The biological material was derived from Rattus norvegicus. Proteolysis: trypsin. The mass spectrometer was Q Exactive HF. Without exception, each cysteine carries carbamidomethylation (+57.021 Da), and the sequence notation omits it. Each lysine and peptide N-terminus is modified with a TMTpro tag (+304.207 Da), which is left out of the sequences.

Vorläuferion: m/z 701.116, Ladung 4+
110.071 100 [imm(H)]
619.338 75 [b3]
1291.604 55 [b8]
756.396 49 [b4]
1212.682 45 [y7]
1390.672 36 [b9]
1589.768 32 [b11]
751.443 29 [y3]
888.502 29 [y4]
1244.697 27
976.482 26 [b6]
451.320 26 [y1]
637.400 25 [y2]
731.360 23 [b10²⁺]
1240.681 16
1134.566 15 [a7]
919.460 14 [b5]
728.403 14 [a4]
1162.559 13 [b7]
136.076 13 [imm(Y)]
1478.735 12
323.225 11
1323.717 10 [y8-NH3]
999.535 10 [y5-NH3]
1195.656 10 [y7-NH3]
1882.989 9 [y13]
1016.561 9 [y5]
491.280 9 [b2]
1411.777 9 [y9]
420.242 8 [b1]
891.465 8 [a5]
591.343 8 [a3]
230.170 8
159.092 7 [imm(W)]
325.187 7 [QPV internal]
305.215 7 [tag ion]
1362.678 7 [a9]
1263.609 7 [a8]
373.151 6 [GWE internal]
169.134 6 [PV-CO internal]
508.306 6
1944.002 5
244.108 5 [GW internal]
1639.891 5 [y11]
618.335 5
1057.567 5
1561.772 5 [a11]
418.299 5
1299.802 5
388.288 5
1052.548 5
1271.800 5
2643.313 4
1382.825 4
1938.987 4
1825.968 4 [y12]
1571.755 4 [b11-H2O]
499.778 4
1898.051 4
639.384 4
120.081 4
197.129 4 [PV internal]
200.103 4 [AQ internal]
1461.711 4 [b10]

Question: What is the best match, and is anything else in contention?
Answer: DAQHYGWEVAQPVQHNWK, probability 99%

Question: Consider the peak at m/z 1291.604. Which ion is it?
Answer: The peak at m/z 1291.604 is assigned to b8, which represents the first 8 residues (DAQHYGWE), charge 1+.